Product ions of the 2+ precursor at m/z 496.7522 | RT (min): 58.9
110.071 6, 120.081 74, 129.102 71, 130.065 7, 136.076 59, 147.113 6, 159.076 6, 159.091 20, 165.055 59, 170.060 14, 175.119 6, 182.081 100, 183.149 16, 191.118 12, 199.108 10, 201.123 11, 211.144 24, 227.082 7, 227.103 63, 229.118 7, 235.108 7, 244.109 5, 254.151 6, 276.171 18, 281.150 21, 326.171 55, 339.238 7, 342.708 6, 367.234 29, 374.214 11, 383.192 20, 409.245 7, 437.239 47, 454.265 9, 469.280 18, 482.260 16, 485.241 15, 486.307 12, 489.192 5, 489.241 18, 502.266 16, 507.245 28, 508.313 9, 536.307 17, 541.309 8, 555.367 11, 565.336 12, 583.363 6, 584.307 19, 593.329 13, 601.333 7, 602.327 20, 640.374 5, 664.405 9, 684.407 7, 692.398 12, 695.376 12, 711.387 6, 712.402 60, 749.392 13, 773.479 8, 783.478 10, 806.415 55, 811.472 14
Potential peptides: {"WGFIDQAR": "almost certain, 99%"}
Modified residues: none
Molecular formula: C46H65N13O12
Theoretical neutral mass: 991.4876 Da
Mass error: +2.3 ppm
Explained intensity: 17%
Bonds covered: 6 of 7
Observed mass: 991.490 Da
Order taken from the database: Q6-A7
What each peak is:
120.081: immonium F
806.415: y7
159.091: immonium W
602.327: y5
489.241: y4
749.392: y6
374.214: y3
175.119: y1
244.109: b2

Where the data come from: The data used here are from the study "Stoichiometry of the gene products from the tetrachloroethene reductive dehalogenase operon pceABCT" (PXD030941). Enzymatic digestion was performed using trypsin. The measurements were made on Orbitrap Exploris 480.